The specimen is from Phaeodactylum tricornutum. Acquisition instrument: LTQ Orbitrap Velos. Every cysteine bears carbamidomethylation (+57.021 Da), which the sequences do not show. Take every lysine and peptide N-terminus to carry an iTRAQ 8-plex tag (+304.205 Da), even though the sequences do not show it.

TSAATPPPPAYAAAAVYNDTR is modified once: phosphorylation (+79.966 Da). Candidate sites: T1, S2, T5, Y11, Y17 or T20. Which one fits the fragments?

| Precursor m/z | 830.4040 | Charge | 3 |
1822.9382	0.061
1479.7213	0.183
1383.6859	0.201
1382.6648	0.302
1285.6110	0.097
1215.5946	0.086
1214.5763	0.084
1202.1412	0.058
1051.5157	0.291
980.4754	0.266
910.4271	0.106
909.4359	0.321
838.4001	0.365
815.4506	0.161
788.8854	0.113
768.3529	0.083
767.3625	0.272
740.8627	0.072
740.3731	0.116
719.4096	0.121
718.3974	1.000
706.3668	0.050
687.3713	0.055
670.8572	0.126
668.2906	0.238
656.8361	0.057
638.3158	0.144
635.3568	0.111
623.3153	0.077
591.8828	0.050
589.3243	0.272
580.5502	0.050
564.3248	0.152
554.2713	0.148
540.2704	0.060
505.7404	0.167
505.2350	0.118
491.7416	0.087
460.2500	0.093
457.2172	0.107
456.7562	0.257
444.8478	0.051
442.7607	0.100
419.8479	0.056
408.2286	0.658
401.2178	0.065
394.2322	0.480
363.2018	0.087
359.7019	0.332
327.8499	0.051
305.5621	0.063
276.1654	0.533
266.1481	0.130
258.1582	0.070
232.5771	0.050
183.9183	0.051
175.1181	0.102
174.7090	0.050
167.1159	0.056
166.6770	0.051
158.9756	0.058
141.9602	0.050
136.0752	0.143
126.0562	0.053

The modification is assigned to T5: TSAAT(ph)PPPPAYAAAAVYNDTR. The evidence from b3 at 564.3248 and b4 at 635.3568 fits T5 and not S2. Modification at T5 explains b3 at 564.3248 and b4 at 635.3568; modification at T1 does not. On the basis of y14 2+ at 740.3731, y13 at 1382.6648 and y14 at 1479.7213, the site that fits is T5, not Y11.

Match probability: 99%
Marked peaks: {"718.3974": "b5-H3PO4", "276.1654": "y2", "838.4001": "y7", "909.4359": "y8", "1382.6648": "y13", "1051.5157": "y10", "767.3625": "y6", "980.4754": "y9", "668.2906": "y5", "1383.6859": "y13 isotope", "1479.7213": "y14", "815.4506": "b6-H3PO4", "564.3248": "b3", "136.0752": "immonium Y", "266.1481": "internal-PPA", "719.4096": "b5-H3PO4 isotope", "505.2350": "y4", "740.3731": "y14 2+", "788.8854": "y15 2+", "635.3568": "b4", "910.4271": "y8 isotope", "175.1181": "y1", "1285.6110": "y12", "460.2500": "internal-PPPPA", "363.2018": "internal-PPPA", "1215.5946": "y11 isotope", "1214.5763": "y11", "768.3529": "y6 isotope", "623.3153": "internal-PPPPAY", "740.8627": "y14 2+ isotope", "258.1582": "y2-H2O"}